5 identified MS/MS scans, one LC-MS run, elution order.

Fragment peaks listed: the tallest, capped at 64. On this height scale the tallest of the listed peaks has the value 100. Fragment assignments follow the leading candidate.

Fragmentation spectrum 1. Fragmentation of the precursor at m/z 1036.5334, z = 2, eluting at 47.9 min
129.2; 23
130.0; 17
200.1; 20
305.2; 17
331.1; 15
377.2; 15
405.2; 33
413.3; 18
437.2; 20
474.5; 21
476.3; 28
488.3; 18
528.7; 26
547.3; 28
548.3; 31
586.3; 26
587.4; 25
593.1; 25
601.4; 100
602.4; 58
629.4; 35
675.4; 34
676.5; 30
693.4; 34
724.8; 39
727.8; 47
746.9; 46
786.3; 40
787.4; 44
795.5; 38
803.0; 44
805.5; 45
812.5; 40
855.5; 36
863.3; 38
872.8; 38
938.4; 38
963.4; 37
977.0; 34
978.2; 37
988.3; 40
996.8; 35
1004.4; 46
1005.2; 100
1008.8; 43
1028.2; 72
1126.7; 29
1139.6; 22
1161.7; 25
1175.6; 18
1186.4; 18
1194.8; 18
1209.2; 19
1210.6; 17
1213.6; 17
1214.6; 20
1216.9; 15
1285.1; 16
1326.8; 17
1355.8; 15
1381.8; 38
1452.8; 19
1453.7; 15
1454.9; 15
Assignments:
  331.1 y(3) +VGR
  787.4 y(9)
  1213.6 y(15)
  1355.8 y(17) +AA
  727.8 y(18)++ +V
  963.4 y(23)++
  405.2 b(3) +M(ox)QE
  476.3 b(4) +A
  547.3 b(5) +A
  1214.6 b(14)
  377.2 a(3)
Best match: M(ox)QEAAAVAAAAAAAAAAAVGSVGR (confidence 90%)
Protein: Forkhead box protein B2 (FOXB2, Q5VYV0)

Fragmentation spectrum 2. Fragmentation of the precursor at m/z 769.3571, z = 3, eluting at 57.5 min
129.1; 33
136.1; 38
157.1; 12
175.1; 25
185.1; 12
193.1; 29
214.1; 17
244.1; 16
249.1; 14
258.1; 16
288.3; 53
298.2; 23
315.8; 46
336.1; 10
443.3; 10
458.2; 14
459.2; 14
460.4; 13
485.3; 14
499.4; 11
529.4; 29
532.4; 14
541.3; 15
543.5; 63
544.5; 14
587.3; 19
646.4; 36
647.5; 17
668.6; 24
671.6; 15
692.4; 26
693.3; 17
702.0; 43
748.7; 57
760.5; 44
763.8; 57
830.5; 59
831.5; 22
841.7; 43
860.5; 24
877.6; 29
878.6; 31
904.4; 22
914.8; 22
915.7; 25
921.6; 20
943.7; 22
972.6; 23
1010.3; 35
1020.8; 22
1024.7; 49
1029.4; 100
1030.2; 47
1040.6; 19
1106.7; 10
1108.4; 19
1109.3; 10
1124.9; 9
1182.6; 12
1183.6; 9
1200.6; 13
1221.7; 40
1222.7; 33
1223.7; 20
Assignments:
  175.1 y(1) +R
  288.3 y(2) +L
  532.4 y(4) +ED
  646.4 y(5) +N
  830.5 y(7) +AL
  1106.7 y(9) +YI
  1221.7 y(10) +D
  878.6 y(15)++
  336.1 b(3) +GYD
  543.5 b(10)++
  1200.6 b(11) +D
  1010.3 b(18)++
  157.1 y(1)-H2O
  193.1 a(2)
  943.7 y(8) or b(17)-H2O++
  136.1 Imm-Y
  647.5 y(5) M+1
  831.5 y(7) M+1
  1222.7 y(10) M+1
Best match: GYDQSAYDGKDYIALNEDLR (confidence 98%)
Protein: HLA class I histocompatibility antigen, C alpha chain (HLA-C, P10321)

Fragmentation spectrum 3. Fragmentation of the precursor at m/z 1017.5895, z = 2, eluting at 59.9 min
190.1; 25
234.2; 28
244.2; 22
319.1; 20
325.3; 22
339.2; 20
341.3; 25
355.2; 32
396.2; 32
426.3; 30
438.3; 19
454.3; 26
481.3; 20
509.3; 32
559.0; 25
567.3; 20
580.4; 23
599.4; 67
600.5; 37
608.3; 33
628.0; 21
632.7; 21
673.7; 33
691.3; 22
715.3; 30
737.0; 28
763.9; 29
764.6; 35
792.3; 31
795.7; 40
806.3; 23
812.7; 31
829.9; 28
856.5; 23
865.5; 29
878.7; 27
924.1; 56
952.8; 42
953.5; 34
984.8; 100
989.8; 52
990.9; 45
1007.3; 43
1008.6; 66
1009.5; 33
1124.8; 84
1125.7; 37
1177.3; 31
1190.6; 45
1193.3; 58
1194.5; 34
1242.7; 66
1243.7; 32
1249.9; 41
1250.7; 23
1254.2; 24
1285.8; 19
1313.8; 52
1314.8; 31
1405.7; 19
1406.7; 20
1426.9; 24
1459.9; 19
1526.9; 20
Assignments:
  234.2 y(2) +SK
  1242.7 y(11)
  1313.8 y(12) +A
  1426.9 y(13) +L
  396.2 b(4)
  509.3 b(5) +L
  608.3 b(6) +V
  1459.9 b(14)
  481.3 a(5)
  580.4 a(6)
  1008.6 parent-H2O++
  1243.7 y(11) M+1
  1314.8 y(12) M+1
Best match: APQVLVLAPTRELANQVSK (confidence 90%)
Protein: Nucleolar RNA helicase 2 (DDX21, Q9NR30)

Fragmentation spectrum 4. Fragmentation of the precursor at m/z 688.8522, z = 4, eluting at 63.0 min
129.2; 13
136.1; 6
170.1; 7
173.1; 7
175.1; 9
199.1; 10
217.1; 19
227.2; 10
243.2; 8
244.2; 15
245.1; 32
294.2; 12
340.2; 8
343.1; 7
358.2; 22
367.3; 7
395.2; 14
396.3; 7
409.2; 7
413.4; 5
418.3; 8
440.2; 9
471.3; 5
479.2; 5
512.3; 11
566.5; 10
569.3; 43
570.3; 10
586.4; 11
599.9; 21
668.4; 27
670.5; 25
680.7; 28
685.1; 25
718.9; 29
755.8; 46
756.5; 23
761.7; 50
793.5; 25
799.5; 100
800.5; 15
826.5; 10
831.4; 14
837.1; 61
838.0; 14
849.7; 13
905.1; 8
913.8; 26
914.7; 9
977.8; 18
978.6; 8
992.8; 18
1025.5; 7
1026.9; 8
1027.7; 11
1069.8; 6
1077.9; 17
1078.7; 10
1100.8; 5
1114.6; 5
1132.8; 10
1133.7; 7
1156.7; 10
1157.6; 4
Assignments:
  175.1 y(1) +R
  440.2 y(3) +HQ
  569.3 y(4) +E
  826.5 y(7) +GLS
  566.5 y(14)+++
  913.8 y(15)++ +E
  977.8 y(16)++ +K
  1026.9 y(17)++ +V
  1077.9 y(18)++ +T
  718.9 y(18)+++
  761.7 y(19)+++ +Q
  837.1 y(21)+++ +IL
  245.1 b(2) +DE
  358.2 b(3) +I
  471.3 b(4) +L
  799.5 b(7) +QTV
  992.8 b(17)++
  1132.8 y(19)-H2O++
  340.2 b(3)-H2O
  217.1 a(2)
  570.3 y(4) M+1
  800.5 b(7) M+1
Best match: DEILQTVKEEQSRLEQGLSEHQR (confidence 99%)
Protein: E3 ubiquitin-protein ligase LRSAM1 (LRSAM1, Q6UWE0)

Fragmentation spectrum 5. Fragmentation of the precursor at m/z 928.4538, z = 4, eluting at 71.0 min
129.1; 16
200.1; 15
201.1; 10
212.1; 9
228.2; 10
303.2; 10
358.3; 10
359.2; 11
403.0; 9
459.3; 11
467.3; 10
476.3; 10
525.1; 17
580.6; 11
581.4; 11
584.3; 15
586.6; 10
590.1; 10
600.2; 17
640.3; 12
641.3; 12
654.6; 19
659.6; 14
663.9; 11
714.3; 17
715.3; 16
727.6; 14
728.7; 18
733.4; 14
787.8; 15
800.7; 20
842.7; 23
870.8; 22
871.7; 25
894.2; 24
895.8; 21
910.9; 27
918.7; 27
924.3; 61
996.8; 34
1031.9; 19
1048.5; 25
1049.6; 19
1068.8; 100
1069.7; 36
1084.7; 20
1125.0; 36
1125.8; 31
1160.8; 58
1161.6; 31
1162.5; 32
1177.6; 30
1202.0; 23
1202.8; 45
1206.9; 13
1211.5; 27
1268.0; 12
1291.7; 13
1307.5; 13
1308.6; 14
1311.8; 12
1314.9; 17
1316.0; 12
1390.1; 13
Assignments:
  476.3 y(4)
  303.2 y(5)++ +E
  733.4 y(6) +Q
  403.0 y(7)++ +A
  467.3 y(8)++ +E
  1048.5 y(9) +D
  525.1 y(9)++
  1177.6 y(10) +E
  895.8 y(16)++
  228.2 b(2) +NI
  842.7 b(7)
  1084.7 b(9) +LE
  600.2 b(10)++ +N
  1311.8 b(11) +I
  1068.8 b(18)++
  1125.0 b(19)++ +I
  1160.8 b(20)++ +A
  1211.5 b(21)++ +T
  1268.0 b(22)++ +L
  1390.1 b(24)++ +ED
  129.1 y(1)-H2O
  459.3 y(4)-NH3
  200.1 a(2)
  924.3 parent-H2O++++
  1049.6 y(9) M+1
Best match: NISEIRELENIEEHQSVDIATLEDEAQENKSK (confidence 99%)
Protein: Structural maintenance of chromosomes protein 6 (SMC6, Q96SB8)

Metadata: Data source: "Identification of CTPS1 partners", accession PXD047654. The sample analysed here came from Homo sapiens. The study asks which proteins associate with the CTP synthetase CTPS1. GFP-tagged CTPS1 or GFP alone was stably expressed in CTPS1-knockout HEK293T cells and pulled down with anti-GFP beads for interactor identification by LC-MS/MS, with four independent samples per bait. Experimental condition: strain: HEK293T; material: cells; extract: GFP-Trap immunoprecipitate, on-bead tryptic digest. Proteins were proteolysed with trypsin. These are HCD spectra acquired on Orbitrap Fusion. The fragment scans are low resolution (about ±0.5 m/z).